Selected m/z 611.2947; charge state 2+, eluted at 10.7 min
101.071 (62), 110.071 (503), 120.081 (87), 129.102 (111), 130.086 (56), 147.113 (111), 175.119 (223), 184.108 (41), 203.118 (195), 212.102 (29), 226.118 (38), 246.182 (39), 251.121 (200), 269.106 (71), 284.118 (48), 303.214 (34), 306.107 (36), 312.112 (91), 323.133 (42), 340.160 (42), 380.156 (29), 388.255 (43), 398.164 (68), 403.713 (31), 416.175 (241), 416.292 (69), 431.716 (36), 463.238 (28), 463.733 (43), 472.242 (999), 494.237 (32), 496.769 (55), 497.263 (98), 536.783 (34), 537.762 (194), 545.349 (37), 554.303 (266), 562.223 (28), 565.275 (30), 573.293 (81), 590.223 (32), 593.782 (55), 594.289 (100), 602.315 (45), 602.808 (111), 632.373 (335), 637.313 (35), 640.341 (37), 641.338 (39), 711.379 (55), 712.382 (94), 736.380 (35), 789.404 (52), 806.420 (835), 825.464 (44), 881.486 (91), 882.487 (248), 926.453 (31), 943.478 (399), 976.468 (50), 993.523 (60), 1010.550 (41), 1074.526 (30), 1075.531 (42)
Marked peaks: 175.119 [y(1) +R], 303.214 [y(2) +K], 632.373 [y(5) +SEL], 806.420 [y(6) +C[Propionamide]], 403.713 [y(6)++], 943.478 [y(7) +H], 472.242 [y(7)++], 1074.526 [y(8) +M], 537.762 [y(8)++], 416.175 [b(3) +FMH], 590.223 [b(4) +C[Propionamide]], 926.453 [y(7)-NH3], 463.238 [y(7)-H2O++], 463.733 [y(7)-NH3++], 398.164 [b(3)-H2O], 251.121 [a(2)], 562.223 [a(4)], 269.106 [int(MH)], 284.118 [int(HC[Propionamide]-CO)], 312.112 [int(HC[Propionamide])], 110.071 [immonium H], 120.081 [immonium F]
Putative peptide: FMHC[Propionamide]SELKR
Confidence in the match: fairly confident, 90%
Lower-ranked matches: none close
Modifications: propionamide on C4; Chemical formula: C52H84N16O14S2; Calculated mass: 1220.5794 Da; Intensity explained: 61%; Cleavages seen: 6 of 8; Protein's organism: Akkermansia muciniphila; Residues the ladder does not order: S5-L7

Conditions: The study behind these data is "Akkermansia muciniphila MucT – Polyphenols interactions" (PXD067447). Organism(s): Akkermansia muciniphila ATCC BAA-835. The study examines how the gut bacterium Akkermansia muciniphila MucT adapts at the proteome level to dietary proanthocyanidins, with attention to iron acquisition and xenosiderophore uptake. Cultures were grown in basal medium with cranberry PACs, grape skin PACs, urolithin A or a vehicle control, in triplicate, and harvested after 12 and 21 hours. The sample: strain: MucT (ATCC BAA-835); material: cells; medium: basal medium; treatment: vehicle control; time: 21 h. The protease here was trypsin. Fragmentation was carried out by HCD, with Orbitrap Exploris 480 as the instrument.